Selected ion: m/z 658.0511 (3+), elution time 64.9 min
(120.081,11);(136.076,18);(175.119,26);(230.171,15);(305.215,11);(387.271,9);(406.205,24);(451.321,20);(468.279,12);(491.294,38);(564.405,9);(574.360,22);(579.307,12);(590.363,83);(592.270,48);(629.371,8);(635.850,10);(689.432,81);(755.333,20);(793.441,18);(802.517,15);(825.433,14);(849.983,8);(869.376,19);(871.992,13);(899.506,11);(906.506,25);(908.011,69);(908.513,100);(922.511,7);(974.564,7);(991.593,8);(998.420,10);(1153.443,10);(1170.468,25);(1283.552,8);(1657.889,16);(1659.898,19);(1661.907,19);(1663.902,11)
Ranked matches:
#1 [TMTpro]-YLEDK[TMTpro]AQELVR | high
Chemical formula: C76[13C]14H148N18[15N]4O26
Precursor error: +1.4 ppm
Intensity explained: 16%
Cleavages seen: 6 of 10
Protein: Laminin subunit beta-1 (Lamb1, P02469)
Protein's organism: Mus musculus
Residues the ladder does not order: L2-D4, A6-E8
Peaks accounted for: 136.076 imm Y, 175.119 y1, 305.215 whole tag, 387.271 y3, 468.279 b1, 574.360 y7++, 629.371 b5++, 793.441 b8++, 825.433 b4, 849.983 b9++
Probably co-isolated: [TMTpro]-WVVIGDENYGEGSSR, 3+, precursor 658.00. Ions: 406.205 y4, 590.363 b2, 592.270 y6, 689.432 b3, 755.333 y7, 802.517 b4, 869.376 y8, 974.564 b6, 998.420 y9, 1170.468 y11, 1283.552 y12

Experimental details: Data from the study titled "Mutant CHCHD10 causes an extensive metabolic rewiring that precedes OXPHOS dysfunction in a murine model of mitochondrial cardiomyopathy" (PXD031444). organism=Mus musculus. Conditions of this sample: material: heart. The peptides come from proteins digested with trypsin. Fragmentation by HCD; spectra measured on Orbitrap Fusion Lumos.